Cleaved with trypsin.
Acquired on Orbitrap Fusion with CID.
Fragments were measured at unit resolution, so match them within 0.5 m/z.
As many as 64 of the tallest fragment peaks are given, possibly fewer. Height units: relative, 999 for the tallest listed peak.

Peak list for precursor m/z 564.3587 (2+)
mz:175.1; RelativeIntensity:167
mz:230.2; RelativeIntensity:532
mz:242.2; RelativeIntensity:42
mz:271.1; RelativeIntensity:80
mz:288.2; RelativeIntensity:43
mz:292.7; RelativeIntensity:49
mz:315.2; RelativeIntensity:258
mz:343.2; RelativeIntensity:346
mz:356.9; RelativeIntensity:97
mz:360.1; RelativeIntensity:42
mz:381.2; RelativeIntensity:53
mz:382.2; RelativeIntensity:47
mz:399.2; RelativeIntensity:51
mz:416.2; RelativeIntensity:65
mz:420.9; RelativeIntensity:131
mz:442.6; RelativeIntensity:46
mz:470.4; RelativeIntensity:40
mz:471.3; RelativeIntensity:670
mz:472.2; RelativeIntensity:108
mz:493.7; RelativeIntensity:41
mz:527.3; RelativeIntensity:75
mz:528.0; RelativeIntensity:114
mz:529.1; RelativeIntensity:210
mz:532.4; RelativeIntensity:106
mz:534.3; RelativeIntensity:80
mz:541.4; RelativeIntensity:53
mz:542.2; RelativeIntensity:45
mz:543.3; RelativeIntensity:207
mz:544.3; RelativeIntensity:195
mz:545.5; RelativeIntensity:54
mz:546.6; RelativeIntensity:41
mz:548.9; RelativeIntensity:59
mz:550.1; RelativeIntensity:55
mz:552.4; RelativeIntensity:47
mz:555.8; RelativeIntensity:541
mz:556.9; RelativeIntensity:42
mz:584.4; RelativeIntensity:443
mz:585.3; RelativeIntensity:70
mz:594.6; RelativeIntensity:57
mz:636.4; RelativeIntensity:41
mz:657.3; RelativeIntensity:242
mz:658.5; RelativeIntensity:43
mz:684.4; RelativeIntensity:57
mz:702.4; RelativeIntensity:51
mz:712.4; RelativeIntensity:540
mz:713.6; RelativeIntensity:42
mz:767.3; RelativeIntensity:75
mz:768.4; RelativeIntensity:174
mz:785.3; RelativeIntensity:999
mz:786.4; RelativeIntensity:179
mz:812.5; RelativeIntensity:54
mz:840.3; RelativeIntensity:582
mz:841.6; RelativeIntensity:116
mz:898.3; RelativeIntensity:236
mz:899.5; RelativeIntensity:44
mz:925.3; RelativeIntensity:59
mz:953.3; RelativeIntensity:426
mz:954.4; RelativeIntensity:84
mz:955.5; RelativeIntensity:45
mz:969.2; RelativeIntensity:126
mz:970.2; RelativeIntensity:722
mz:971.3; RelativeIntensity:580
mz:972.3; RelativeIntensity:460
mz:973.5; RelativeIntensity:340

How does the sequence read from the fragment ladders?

With a charge of 2+, the precursor at m/z 564.3587 amounts to 1126.703 Da as a neutral molecule.

For the y series, read from the C-terminus and start from water plus a proton (19.018):
y1 175.1: +156.1 = R
y2 288.2: +113.1 = L/I
y3 416.2: +128.0 = Q
y4 544.3: +128.1 = Q
y5 657.3: +113.0 = L/I
y6 785.3: +128.0 = Q
From the end of the y ladder to the whole peptide (MH+): 342.4 = L/I with the terminal +229.16

The b ladder begins at 1.007 (a proton) and is read from the N-terminus:
b1 343.2: +342.2 = L/I with the terminal +229.16
b2 471.3: +128.1 = Q
b3 584.4: +113.1 = L/I
b4 712.4: +128.0 = Q
b5 840.3: +127.9 = Q
Gap between the last b ion and the whole peptide (MH+, less water): 269.4 = a gap that could be L/I + R

With a calculated mass of 1126.703 Da, (+229.16)-IQIQQLR is the matched peptide. Telling L from I takes more than these masses.

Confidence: almost certain, 99%
Peak annotations: 785.3 is y6; 471.3 is b2; 840.3 is b5; 555.8 is p-H2O²⁺; 712.4 is b4; 584.4 is b3; 343.2 is b1; 315.2 is a1; 657.3 is y5; 544.3 is y4; 786.4 is y6+i; 768.4 is y6-NH3; 175.1 is y1; 472.2 is b2+i; 271.1 is y2-NH3; 527.3 is y4-NH3; 585.3 is b3+i; 416.2 is y3; 684.4 is a4; 545.5 is y4+i; 812.5 is a5; 399.2 is y3-NH3; 658.5 is y5+i; 288.2 is y2